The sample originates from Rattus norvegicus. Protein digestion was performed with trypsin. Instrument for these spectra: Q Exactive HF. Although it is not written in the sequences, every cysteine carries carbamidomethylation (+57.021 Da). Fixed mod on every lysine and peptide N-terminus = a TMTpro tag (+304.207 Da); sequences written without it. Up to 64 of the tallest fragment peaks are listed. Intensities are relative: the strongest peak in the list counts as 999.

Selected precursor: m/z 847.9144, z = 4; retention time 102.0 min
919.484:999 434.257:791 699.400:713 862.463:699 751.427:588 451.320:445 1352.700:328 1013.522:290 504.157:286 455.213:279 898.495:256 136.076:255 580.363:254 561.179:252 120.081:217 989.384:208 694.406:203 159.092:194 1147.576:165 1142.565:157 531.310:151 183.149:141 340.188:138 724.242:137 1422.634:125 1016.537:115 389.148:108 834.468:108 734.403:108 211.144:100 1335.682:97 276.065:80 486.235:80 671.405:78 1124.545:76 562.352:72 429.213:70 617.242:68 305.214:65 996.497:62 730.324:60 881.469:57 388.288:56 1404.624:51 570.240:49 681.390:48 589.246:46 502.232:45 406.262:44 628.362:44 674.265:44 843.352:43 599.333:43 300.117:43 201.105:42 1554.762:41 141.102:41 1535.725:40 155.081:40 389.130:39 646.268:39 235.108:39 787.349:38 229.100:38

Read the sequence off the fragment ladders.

The neutral mass of the precursor (m/z 847.9144, 4+) is 3387.628 Da.

Take water plus a proton (19.018) as the start and read the y series from the C-terminus:
y1 451.320: +432.302 = K(+304.21)
y2 580.363: +129.043 = E
y3 694.406: +114.043 = N
y4 751.427: +57.021 = G
y5 898.495: +147.068 = F
y6 1013.522: +115.027 = D
y7 1142.565: +129.043 = E
y9 1352.700: +210.135 = possibly L/I + P (order not shown)
y11 1554.762: +202.062 = possibly A + M, or D + S (order not shown)
Last y -> MH+ (whole peptide): 1833.87 = residues left unassigned

b-ion ladder, read starting at the N-terminus, from a single proton (1.007):
b1 434.257: +433.250 = E with the terminal +304.21
b2 531.310: +97.053 = P
b3 628.362: +97.052 = P
b4 699.400: +71.038 = A
b5 862.463: +163.063 = Y
b6 919.484: +57.021 = G
b7 1016.537: +97.053 = P
b8 1147.576: +131.039 = M
b10 1422.634: +275.058 = possibly C(+57.02) + D (order not shown)
b11 1535.725: +113.091 = L/I

The complement of y 1554.762 lies 299.16 from b 1535.725: possibly L/I + W (order not shown)

That gives EPPAYGPM[gap 275.058]L[gap 299.16][gap 202.062][gap 210.135]EDFGNEK; these steps do not settle the rest. L is written for L/I.

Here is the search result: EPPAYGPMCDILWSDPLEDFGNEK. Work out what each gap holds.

C[Carbamidomethyl]D weighs 275.058, for the gap of 275.058.
LW weighs 299.163, for the gap of 299.16.
SD weighs 202.059, for the gap of 202.062.
PL weighs 210.137, for the gap of 210.135.
The whole peptide comes to 3387.629 Da, against 3387.628 measured.

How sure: high, 99%
Peak identities: 120.081 imm F; 136.076 imm Y; 155.081 internal GP; 159.092 imm W; 183.149 internal PL-CO; 201.105 internal PM-CO; 211.144 internal PL; 229.100 internal PM; 235.108 internal AY; 276.065 internal CD; 300.117 internal SDP; 305.214 intact tag; 340.188 internal PLE; 389.130 internal PMC; 389.148 internal CDI; 406.262 a1; 429.213 internal PPAY; 434.257 b1; 451.320 y1; 455.213 internal DPLE; 486.235 internal PPAYG; 502.232 internal CDIL; 504.157 internal PMCD; 531.310 b2; 562.352 y2-H2O; 580.363 y2; 617.242 internal PMCDI; 628.362 b3; 671.405 a4; 681.390 b4-H2O; 694.406 y3; 699.400 b4; 730.324 internal PMCDIL; 734.403 y4-NH3; 751.427 y4; 834.468 a5; 862.463 b5; 881.469 y5-NH3; 898.495 y5; 919.484 b6; 996.497 y6-NH3; 1013.522 y6; 1016.537 b7; 1124.545 y7-H2O; 1142.565 y7; 1147.576 b8; 1335.682 y9-NH3; 1352.700 y9; 1404.624 b10-H2O; 1422.634 b10; 1535.725 b11; 1554.762 y11